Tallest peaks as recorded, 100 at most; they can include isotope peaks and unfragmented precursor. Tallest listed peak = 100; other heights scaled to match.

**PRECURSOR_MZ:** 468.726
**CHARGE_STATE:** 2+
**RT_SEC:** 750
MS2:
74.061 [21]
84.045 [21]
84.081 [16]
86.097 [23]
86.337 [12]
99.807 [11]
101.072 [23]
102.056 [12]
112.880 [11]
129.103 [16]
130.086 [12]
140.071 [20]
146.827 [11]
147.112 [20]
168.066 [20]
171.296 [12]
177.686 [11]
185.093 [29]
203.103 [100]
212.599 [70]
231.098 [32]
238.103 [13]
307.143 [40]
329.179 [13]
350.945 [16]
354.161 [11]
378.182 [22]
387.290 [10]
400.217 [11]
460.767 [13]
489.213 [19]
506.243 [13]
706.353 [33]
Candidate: TESLQAC[Carbamidomethyl]K
Est. probability: 70%
Other possibilities: TESIQAC[Carbamidomethyl]K (confidence 30%)
I/L variants: identical fragment masses.
Measured neutral mass: 935.437 Da
Fragment assignments (top candidate): y1 at 147.112, y2 at 307.143, y3 at 378.182, y4 at 506.243, y6 at 706.353, b2 at 231.098, y1-H2O at 129.103, y1-NH3 at 130.086, y4-NH3 at 489.213, a1 at 74.061, a2 at 203.103, internal SLQ at 329.179, internal SLQA at 400.217, immonium E-H2O at 84.045, immonium K-NH3 at 84.081, immonium L/I at 86.097, immonium Q at 101.072, immonium E at 102.056

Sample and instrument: The sample was prepared from Homo sapiens. Enzyme used for proteolysis: trypsin. The instrument in this experiment was Q Exactive HF.